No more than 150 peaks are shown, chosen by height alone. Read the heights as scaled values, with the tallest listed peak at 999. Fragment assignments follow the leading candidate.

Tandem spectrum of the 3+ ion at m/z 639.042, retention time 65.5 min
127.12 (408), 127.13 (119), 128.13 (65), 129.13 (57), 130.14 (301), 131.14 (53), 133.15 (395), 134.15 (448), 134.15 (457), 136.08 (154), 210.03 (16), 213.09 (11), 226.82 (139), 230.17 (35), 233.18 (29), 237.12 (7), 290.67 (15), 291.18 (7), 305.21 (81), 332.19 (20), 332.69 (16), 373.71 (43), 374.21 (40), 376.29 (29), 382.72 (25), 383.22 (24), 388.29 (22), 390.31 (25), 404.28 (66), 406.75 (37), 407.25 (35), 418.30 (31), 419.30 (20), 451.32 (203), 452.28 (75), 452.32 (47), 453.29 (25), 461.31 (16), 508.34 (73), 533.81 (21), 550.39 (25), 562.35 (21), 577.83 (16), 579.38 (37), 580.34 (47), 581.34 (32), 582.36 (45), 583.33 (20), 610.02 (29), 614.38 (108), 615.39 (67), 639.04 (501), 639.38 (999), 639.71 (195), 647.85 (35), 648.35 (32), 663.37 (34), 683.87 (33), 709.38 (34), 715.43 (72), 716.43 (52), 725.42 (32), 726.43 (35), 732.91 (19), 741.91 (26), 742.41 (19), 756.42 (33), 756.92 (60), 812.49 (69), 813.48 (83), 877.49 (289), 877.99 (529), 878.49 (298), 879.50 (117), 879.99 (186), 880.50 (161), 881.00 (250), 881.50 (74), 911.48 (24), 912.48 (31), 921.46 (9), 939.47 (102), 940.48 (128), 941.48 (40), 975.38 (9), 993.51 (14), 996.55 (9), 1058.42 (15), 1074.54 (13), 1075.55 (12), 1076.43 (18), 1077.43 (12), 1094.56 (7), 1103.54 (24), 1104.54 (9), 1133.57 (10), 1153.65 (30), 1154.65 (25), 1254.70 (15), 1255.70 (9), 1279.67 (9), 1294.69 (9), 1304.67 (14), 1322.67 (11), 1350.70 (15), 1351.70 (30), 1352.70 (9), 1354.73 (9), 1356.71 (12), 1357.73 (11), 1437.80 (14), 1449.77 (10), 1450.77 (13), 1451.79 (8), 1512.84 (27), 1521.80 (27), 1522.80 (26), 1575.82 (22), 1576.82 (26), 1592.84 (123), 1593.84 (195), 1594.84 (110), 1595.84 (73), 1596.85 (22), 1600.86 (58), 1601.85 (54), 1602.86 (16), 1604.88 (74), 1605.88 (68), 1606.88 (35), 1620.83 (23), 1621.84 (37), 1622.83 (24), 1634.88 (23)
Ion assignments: 451.32 [y1+ +K(+304.21)], 550.39 [y2+ +V], 1153.65 [y8+], 1254.70 [y9+ +T], 756.42 [y12++ +GTV], 404.28 [b1+ +(+304.21)-V], 461.31 [b2+ +G], 562.35 [b3+ +T], 1294.69 [b10+], 1437.80 [y11-NH3+], 376.29 [a1+], 639.04 [p+++], 305.21 [whole tag], 127.12 [tag reporter], 127.13 [tag reporter], 128.13 [tag reporter], 129.13 [tag reporter], 130.14 [tag reporter], 131.14 [tag reporter], 133.15 [tag reporter], 134.15 [tag reporter], 134.15 [tag reporter], 452.32 [y1+ isotope], 639.38 [p+++ isotope], 639.71 [p+++ 2nd isotope], 756.92 [y12++ isotope], 1154.65 [y8+ isotope], 1255.70 [y9+ isotope]
Sequences that fit:
- (+304.21)-VGTVTPNVAEAVK(+304.21) with a sodium ion in place of a proton (+21.982 Da); the site is not settled - 0.40
Measured neutral mass: 1914.104 Da

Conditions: Protein cleavage by trypsin. Instrument: Orbitrap Fusion Lumos.